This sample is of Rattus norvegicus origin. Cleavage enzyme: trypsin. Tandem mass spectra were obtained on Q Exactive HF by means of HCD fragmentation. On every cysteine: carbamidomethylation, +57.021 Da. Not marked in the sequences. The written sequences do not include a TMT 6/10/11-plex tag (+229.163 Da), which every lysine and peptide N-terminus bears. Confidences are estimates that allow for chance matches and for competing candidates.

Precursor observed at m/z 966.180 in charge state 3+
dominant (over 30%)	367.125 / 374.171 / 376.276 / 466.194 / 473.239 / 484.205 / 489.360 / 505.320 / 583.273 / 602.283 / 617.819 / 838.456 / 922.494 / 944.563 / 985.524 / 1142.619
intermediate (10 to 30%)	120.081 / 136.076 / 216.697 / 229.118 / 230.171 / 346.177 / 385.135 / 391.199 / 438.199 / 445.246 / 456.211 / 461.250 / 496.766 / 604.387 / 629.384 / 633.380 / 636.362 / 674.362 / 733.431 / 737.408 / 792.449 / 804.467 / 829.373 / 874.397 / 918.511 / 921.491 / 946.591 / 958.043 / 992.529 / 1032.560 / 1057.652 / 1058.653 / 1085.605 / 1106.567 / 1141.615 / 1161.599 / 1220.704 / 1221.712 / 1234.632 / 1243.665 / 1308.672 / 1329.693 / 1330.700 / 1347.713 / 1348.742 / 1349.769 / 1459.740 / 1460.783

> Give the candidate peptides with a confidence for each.
GTQLYEANQLLQFENNAEDLK (99%)

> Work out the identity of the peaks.
376.28: y1+
489.36: y2+
921.49: b6+
629.38: b4+
230.17: tag ion
1330.70: b10-NH3+
792.45: b5+
733.43: y4+
136.08: Imm-Y
992.53: b7+
804.47: y5+
1032.56: y7+
604.39: y3+
1308.67: y9+
1234.63: b9+
1161.60: y8+
1347.71: b10+
1460.78: b11+
1106.57: b8+
918.51: y6+
1329.69: b10-H2O+
120.08: Imm-F

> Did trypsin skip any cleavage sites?
Missed cleavages: none.

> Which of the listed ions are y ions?
y1, y2, y3, y4, y5, y6, y7, y8 and y9.

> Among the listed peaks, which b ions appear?
b4, b5, b6, b7, b8, b9, b10 and b11.